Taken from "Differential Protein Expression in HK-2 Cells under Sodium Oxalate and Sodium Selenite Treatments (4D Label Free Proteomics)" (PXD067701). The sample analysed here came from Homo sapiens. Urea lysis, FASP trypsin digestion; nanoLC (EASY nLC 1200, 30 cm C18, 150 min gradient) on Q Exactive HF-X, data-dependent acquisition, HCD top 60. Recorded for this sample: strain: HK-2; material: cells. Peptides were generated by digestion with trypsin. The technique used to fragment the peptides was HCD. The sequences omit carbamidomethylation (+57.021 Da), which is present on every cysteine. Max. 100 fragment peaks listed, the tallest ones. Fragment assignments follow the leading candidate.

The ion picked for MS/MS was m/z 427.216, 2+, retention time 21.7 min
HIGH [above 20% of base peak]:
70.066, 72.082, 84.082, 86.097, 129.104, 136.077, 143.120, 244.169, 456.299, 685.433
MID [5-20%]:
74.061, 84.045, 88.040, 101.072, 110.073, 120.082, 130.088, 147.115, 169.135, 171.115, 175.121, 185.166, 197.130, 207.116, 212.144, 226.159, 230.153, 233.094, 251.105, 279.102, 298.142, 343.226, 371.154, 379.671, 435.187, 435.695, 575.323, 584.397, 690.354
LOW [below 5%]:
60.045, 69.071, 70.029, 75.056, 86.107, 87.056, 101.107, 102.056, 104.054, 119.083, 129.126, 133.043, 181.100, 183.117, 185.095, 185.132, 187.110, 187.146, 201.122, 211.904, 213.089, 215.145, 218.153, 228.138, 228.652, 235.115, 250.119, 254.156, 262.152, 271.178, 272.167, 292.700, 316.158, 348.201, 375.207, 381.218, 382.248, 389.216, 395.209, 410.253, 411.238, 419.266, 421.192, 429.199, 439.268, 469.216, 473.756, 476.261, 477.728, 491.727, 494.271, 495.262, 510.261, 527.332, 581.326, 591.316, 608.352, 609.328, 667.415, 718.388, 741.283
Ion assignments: imm(P) 70.07, imm(V) 72.08, imm(T) 74.06, imm(K-NH3) 84.08, imm(D) 88.04, imm(K) 101.11, imm(M) 104.05, y1-H2O 129.10, y1-NH3 130.09, imm(Y) 136.08, y1 147.12, y2-H2O 226.16, y2 244.17, a2 251.11, b2 279.10, y3 375.21, y4 476.26, y5 575.32, y6 690.35
First choice: YDVTMPK
Estimated confidence: 0.90
Also possible: none
PTMs: none
Calculated mass: 852.4051 Da
Intensity explained: 36%
Bond coverage: 6 of 6
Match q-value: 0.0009
Protein match: Neuroblast differentiation-associated protein AHNAK (AHNAK, Q09666)
Protein's organism: Homo sapiens
Stretches of unproven order: none